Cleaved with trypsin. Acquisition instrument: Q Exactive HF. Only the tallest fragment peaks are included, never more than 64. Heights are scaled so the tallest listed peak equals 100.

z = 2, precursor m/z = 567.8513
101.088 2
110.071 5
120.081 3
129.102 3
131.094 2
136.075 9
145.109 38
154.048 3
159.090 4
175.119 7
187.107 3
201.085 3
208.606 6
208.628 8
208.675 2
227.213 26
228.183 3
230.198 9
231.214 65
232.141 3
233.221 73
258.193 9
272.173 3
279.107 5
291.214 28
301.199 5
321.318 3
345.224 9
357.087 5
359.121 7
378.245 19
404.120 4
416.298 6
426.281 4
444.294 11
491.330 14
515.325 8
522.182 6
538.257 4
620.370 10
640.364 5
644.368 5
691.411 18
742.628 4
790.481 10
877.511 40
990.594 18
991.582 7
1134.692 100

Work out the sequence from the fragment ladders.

With m/z 567.8513 and charge 2+, the precursor has a neutral mass of 1133.688 Da.

Reading from the C-terminal end, the y series starts at water plus a proton (19.018):
y1 291.214: +272.196 = K(+144.10)
y2 378.245: +87.031 = S
y3 491.330: +113.085 = L/I
y4 620.370: +129.040 = E
y5 691.411: +71.041 = A
y6 790.481: +99.070 = V
y7 877.511: +87.030 = S
What is left from the last y ion to MH+: 257.18 = L/I with the terminal +144.10

b series read N-terminus first; origin at a proton (1.007):
b1 258.193: +257.186 = L/I with the terminal +144.10
b2 345.224: +87.031 = S
b3 444.294: +99.070 = V
b4 515.325: +71.031 = A
b5 644.368: +129.043 = E
Last b -> MH+ - H2O (whole peptide): 472.32 = a stretch of undetermined residues

matched_peptide = (itraq4)-ISVAELSK(itraq4); calculated_mass = 1133.690 Da. Note that the steps do not separate L from I.

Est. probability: 99%
Annotated peaks:
1134.692	parent
877.511	y7
145.109	intact tag
291.214	y1
378.245	y2
691.411	y5
491.330	y3
444.294	b3
620.370	y4
790.481	y6
230.198	a1
258.193	b1
345.224	b2
515.325	b4
416.298	a3
644.368	b5
426.281	b3-H2O